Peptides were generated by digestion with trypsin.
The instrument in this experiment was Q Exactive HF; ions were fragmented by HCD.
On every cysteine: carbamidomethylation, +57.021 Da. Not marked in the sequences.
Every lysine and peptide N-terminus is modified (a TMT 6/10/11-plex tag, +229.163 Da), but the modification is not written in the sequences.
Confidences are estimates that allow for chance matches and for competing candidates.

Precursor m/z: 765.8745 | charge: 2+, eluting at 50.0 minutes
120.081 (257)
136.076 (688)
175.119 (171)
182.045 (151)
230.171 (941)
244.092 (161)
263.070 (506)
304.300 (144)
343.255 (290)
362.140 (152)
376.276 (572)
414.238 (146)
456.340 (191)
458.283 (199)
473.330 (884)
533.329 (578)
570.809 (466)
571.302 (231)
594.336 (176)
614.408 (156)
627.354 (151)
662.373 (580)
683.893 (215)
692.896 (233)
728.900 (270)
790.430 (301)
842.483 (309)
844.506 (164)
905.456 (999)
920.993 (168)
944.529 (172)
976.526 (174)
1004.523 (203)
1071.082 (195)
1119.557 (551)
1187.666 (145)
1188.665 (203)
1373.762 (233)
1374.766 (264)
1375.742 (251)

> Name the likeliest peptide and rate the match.
FGVEQDVDM(ox)VF - near certain

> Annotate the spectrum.
mz,ion
533.329,b(3)
662.373,b(4)
790.430,b(5)
905.456,b(6)
1004.523,b(7)
1119.557,b(8)
976.526,a(7)
362.140,int VDM(ox)
120.081,imm F
230.171,cleaved tag